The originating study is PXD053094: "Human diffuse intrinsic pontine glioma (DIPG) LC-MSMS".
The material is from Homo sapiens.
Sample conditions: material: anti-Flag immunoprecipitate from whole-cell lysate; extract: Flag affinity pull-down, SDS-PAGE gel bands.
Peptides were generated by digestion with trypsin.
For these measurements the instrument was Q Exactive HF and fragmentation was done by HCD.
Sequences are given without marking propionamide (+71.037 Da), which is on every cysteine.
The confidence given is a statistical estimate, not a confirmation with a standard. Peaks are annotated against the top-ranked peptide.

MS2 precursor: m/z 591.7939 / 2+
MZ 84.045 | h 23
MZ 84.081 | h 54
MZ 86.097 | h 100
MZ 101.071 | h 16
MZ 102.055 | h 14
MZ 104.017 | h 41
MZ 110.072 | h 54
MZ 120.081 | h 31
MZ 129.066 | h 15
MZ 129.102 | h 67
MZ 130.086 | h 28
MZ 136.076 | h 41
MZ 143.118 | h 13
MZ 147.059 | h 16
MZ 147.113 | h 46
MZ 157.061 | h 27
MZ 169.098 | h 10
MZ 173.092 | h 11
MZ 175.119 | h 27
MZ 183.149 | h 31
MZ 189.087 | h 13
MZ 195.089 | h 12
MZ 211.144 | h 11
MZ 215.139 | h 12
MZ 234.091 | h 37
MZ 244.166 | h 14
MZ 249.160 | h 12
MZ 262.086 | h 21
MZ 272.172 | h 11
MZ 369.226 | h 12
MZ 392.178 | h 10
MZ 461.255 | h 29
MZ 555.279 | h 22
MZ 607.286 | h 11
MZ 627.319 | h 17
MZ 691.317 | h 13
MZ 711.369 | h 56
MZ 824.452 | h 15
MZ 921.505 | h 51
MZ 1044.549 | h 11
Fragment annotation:
147.113 y1
555.279 y5
711.369 y7
824.452 y8
921.505 y9
461.255 y9++
262.086 b2
129.102 y1-H2O
130.086 y1-NH3
147.059 a1
234.091 a2
183.149 int(PI-CO)
189.087 int(TS)
211.144 int(PI)
84.081 K-NH3 immonium
86.097 L/I immonium
136.076 Y immonium
Proposed peptide: CSPIGVYTSGK (99%)
Formula: C51H83N13O17S | Calculated mass: 1181.5751 Da | Bond coverage: 5 of 10 | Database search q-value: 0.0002 | Protein match: DNA replication licensing factor MCM5 (MCM5, P33992) | Residues: 397-407 | Protein's organism: Homo sapiens | Observed mass: 1181.573 Da | Residues whose order the peaks leave open: C1-S2, G5-V6, Y7-G10